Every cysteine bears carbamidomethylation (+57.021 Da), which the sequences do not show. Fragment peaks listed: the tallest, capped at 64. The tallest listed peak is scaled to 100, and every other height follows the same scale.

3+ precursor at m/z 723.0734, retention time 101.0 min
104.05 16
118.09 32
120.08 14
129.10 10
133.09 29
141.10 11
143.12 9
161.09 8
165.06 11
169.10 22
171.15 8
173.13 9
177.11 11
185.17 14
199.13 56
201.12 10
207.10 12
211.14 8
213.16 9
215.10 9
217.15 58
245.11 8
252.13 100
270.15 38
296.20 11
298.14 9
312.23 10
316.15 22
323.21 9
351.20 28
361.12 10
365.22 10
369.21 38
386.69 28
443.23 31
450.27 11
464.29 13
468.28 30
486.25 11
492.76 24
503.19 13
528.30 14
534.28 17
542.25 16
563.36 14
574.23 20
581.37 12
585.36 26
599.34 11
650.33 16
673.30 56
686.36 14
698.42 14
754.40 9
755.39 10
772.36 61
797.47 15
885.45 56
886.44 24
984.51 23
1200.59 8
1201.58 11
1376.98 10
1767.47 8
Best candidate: MGGDAAAVVLVTDVAVLPATVVV 0.99
PTMs: none
Cleavages seen: 11 of 22
Precursor neutral mass: 2166.198 Da
Ion assignments: y1 118.09, y2 217.15, y6 585.36, b4 361.12, b6 503.19, b7 574.23, b8 673.30, b9 772.36, b10 885.45, b11 984.51, b13 1200.59, internal PAT-H2O 252.13, internal PAT 270.15, internal VTD-H2O 298.14, internal VVL 312.23, internal VTD 316.15, internal PATV 369.21, internal PATVV 468.28, immonium M 104.05

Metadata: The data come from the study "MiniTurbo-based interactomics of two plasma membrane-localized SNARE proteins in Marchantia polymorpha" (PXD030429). Source species: Marchantia polymorpha. Digestion of the proteins employed trypsin. Spectra were recorded on Q Exactive using HCD fragmentation.